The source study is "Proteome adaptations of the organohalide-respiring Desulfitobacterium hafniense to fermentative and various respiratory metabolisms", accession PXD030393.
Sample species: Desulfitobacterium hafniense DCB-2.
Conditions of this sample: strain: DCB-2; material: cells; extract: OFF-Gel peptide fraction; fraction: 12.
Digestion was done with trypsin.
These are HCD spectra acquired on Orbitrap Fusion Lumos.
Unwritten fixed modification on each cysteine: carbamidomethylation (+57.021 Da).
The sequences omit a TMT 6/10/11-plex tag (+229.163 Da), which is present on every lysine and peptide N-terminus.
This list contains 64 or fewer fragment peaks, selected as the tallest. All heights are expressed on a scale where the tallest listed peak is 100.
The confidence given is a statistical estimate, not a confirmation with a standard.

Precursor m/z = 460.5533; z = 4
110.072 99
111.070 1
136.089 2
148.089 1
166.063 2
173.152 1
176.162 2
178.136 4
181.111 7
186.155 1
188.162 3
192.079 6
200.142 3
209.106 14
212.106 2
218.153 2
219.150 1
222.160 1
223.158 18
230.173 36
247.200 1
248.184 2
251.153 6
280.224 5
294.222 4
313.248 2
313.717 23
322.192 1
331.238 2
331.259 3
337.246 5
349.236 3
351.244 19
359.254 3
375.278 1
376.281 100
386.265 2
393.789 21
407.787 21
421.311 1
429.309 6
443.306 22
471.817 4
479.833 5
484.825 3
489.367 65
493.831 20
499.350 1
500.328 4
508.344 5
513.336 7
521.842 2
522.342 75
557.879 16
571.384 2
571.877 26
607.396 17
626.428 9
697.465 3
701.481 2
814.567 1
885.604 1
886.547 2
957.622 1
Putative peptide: KNIATGVAHIK
Probability: 99%
Chemical formula: C75[13C]12H150N19[15N]3O20 | Theoretical neutral mass: 1838.1710 Da | Error: +7.1 ppm | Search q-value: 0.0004 | Protein match: Small ribosomal subunit protein uS11 (rpsK, B8G1Z2) | Location: 14-24 | Residues whose order the peaks leave open: none
Annotated peaks:
110.072 99 H immonium
111.070 1 ?
136.089 2 ?
148.089 1 ?
166.063 2 ?
173.152 1 ?
176.162 2 ?
178.136 4 ?
181.111 7 int(AH-CO)
186.155 1 ?
188.162 3 ?
192.079 6 ?
200.142 3 ?
209.106 14 int(AH)
212.106 2 ?
218.153 2 ?
219.150 1 ?
222.160 1 ?
223.158 18 int(HI-CO)
230.173 36 intact tag
247.200 1 ?
248.184 2 ?
251.153 6 int(HI)
280.224 5 ?
294.222 4 b1(2+)
313.248 2 ?
313.717 23 y3(2+)
322.192 1 int(AHI)
331.238 2 ?
331.259 3 ?
337.246 5 ?
349.236 3 y4(2+)
351.244 19 b2(2+)
359.254 3 y1-NH3
375.278 1 ?
376.281 100 y1
386.265 2 ?
393.789 21 ?
407.787 21 b3(2+)
421.311 1 ?
429.309 6 ?
443.306 22 b4(2+)
471.817 4 ?
479.833 5 ?
484.825 3 b5-H2O(2+)
489.367 65 y2
493.831 20 b5(2+)
499.350 1 ?
500.328 4 ?
508.344 5 ?
513.336 7 b6-H2O(2+)
521.842 2 ?
522.342 75 b6(2+)
557.879 16 ?
571.384 2 ?
571.877 26 b7(2+)
607.396 17 b8(2+)
626.428 9 y3
697.465 3 y4
701.481 2 b2
814.567 1 b3
885.604 1 b4
886.547 2 ?
957.622 1 ?